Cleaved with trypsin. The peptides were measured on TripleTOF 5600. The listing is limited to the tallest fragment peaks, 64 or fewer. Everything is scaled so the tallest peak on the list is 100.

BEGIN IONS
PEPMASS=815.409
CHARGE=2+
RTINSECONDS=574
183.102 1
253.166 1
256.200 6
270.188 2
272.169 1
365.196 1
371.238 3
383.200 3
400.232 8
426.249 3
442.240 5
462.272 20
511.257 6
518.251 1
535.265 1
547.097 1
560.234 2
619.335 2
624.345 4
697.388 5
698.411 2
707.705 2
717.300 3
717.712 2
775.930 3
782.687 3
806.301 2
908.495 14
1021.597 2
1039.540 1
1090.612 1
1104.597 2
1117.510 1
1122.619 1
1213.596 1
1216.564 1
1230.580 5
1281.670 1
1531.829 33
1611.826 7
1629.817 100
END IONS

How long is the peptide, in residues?
The peptide has 14 residues.

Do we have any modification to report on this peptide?
Yes, it bears phosphorylation on S5.

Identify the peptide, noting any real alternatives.
LRGDS(+79.97)LPNPSIPQR
How sure: very strong, 99%
Lower-ranked matches: none found

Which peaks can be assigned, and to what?
253.166  b2-NH3
270.188  b2
383.200  y3-NH3
400.232  y3
442.240  b4
511.257  b5-H3PO4
624.345  b6-H3PO4
697.388  y6
908.495  y8
1021.597  y9
1090.612  y10-H3PO4
1117.510  b10
1230.580  b11
1629.817  prec

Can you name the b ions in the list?
b2, b4, b10 and b11.

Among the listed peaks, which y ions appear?
y3, y6, y8 and y9.

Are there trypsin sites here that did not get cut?
The chain stayed uncut after R2, which makes 1.